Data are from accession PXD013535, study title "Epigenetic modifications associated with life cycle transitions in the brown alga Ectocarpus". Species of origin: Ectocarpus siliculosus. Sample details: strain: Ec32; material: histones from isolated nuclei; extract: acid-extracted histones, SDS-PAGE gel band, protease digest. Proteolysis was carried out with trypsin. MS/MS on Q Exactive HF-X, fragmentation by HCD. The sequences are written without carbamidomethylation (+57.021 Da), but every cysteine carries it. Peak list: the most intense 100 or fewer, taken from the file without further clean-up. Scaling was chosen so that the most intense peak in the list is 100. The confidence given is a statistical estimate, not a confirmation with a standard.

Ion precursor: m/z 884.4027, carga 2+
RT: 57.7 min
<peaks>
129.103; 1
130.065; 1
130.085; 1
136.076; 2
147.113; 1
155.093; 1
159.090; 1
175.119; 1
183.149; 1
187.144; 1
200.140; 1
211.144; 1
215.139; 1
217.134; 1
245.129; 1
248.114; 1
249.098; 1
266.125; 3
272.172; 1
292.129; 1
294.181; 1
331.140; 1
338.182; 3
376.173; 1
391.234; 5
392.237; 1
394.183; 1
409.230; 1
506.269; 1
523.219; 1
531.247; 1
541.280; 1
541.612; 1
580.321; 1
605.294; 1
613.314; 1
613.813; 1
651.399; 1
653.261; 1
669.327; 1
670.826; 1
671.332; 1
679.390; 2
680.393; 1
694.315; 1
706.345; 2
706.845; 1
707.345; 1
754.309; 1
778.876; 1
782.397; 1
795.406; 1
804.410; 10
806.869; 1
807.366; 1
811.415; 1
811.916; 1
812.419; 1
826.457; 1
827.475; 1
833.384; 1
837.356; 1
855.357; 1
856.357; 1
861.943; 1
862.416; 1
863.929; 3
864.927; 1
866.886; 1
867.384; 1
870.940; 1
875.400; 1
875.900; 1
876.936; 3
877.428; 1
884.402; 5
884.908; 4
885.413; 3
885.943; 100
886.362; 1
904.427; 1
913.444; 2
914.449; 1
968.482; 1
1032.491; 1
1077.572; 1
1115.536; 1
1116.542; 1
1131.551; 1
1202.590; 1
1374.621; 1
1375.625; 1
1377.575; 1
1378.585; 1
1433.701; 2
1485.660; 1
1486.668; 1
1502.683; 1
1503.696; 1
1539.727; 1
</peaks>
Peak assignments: 147.113 [y1], 294.181 [y2], 391.234 [y3], 669.327 [y5], 913.444 [y7], 1115.536 [y9], 1374.621 [y12], 1502.683 [y13], 266.125 [b2], 394.183 [b3], 653.261 [b6], 754.309 [b7], 855.357 [b8], 1377.575 [b12], 129.103 [y1-H2O], 130.085 [y1-NH3], 1485.660 [y13-NH3], 806.869 [y14-H2O++], 248.114 [b2-H2O], 249.098 [b2-NH3], 376.173 [b3-H2O], 837.356 [b8-H2O], 875.400 [p-H2O++], 884.402 [p++], 523.219 [int. PFYD], 136.076 [imm Y], 392.237 [y3 M+1], 807.366 [y14-H2O++ M+1], 856.357 [b8 M+1], 875.900 [p-H2O++ M+1], 884.908 [p++ M+1], 885.413 [p++ M+2], 914.449 [y7 M+1], 1116.542 [y9 M+1], 1375.625 [y12 M+1], 1378.585 [b12 M+1], 1486.668 [y13-NH3 M+1], 1503.696 [y13 M+1]
Match: HQQSGDTTPFYDPFK
Match confidence: 99%
Other candidates: nothing close
PTMs: none
Molecular formula: C80H110N20O26
Matched intensity: 21%
Species: Ectocarpus siliculosus
Measured neutral mass: 1766.791 Da